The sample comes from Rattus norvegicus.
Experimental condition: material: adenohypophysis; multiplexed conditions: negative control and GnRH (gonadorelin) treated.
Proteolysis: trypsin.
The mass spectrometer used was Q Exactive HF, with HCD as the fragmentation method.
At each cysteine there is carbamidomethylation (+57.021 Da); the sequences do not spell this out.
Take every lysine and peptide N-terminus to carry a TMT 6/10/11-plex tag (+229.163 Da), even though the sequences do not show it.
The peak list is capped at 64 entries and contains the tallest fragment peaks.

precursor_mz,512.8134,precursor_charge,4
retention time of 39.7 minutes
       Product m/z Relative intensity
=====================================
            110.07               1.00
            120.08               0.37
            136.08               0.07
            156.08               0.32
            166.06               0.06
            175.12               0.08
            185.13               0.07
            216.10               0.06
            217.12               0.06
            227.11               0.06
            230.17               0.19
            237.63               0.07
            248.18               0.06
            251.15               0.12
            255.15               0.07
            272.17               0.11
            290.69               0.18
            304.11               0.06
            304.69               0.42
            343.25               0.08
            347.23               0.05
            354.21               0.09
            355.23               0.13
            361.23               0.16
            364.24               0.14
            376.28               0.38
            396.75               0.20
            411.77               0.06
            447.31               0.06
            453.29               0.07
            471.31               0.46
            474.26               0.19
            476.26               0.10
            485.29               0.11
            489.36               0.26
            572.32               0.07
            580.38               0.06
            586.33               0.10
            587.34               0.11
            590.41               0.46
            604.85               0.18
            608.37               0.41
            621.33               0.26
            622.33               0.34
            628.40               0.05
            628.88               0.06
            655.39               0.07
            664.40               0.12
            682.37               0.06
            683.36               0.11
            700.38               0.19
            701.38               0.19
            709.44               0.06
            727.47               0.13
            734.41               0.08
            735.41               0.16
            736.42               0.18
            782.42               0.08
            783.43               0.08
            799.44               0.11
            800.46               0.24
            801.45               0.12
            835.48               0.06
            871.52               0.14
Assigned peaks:
m/z 376.28: y1 +K
m/z 489.36: y2 +I
m/z 590.41: y3 +T
m/z 727.47: y4 +H
m/z 364.24: y4^2+
m/z 628.88: y9^2+
m/z 664.40: y10^2+ +A
m/z 343.25: b1 +L
m/z 471.31: b2 +Q
m/z 608.37: b3 +H
m/z 304.69: b3^2+
m/z 361.23: b4^2+ +L
m/z 396.75: b5^2+ +A
m/z 453.29: b6^2+ +L
m/z 604.85: b9^2+ +STD
m/z 355.23: y4-H2O^2+
m/z 411.77: y5-H2O^2+
m/z 655.39: y10-H2O^2+
m/z 580.38: a3
m/z 185.13: internal LA
m/z 251.15: internal HL
m/z 304.11: internal STD
m/z 110.07: imm(H)
m/z 230.17: tag ion
Ranking:
* LQHLALSTDIHTIK, probability 99%
Molecular formula: C87[13C]8H160N22[15N]2O25; Precursor mass error: +2.4 ppm; Intensity explained: 52%; Backbone bonds with an ion: 11 of 13; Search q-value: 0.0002; Residues whose order the peaks leave open: S7-D9
Looks chimeric with: PM(ox)FIVNTNVPR (3+, m/z 511.62): y1 175.12, y2 272.17, b2 474.26, y4 485.29, y5 586.33, b3 621.33, y6 700.38, b4 734.41, y7 799.44